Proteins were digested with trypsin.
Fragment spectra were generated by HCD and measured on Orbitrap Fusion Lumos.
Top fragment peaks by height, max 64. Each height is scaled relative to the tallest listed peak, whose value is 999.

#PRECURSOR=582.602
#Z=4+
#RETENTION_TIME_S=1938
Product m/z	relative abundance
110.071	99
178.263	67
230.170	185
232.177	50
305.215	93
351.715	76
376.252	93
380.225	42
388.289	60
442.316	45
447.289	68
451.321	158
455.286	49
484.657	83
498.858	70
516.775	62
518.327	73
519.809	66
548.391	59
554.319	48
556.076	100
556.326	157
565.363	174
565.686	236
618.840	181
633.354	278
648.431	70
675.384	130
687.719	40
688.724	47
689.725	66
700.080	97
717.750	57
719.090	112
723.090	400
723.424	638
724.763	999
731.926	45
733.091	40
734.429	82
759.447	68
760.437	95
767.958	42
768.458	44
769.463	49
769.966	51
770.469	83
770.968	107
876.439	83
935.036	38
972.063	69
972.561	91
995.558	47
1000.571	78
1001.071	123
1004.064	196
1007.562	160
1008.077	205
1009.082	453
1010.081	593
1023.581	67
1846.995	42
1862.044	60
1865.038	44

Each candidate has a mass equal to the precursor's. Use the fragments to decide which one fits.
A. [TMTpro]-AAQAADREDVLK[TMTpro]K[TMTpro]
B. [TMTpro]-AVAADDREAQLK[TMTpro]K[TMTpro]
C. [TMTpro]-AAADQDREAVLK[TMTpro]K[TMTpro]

Chosen: C ([TMTpro]-AAADQDREAVLK[TMTpro]K[TMTpro]).

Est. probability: 99%
Fragment ions:
mz,ion
305.215,intact tag
376.252,b1
442.316,y2++
447.289,b2
451.321,y1
484.657,y7+++
498.858,y3++
516.775,b7++
518.327,b3
548.391,y4++
565.686,y9+++
633.354,b4
648.431,y6++
876.439,b6